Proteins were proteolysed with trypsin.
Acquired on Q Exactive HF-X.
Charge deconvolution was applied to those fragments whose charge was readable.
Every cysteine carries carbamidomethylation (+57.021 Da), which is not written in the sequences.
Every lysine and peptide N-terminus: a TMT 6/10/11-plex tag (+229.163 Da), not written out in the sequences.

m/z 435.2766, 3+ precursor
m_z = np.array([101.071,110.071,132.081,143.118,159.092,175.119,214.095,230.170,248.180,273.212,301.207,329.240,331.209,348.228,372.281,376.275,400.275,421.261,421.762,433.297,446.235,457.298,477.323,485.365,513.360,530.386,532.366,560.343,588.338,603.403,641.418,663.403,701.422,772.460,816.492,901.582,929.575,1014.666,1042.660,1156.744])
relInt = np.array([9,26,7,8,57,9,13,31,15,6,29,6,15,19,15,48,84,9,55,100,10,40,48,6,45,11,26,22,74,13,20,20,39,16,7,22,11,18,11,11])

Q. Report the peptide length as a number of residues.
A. It contains 9 residues.

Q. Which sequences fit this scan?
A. VAGMLAVGK (firm)

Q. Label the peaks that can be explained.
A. y1 (376.275), y2 (433.297), y3 (532.366), y4 (603.403), b1 (329.240), b2 (400.275), b3 (457.298), b4 (588.338), b5 (701.422), b6 (772.460), a2 (372.281), a4 (560.343), tag ion (230.170)

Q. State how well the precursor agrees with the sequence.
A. -1.5 ppm, based on a calculated m/z of 435.2773.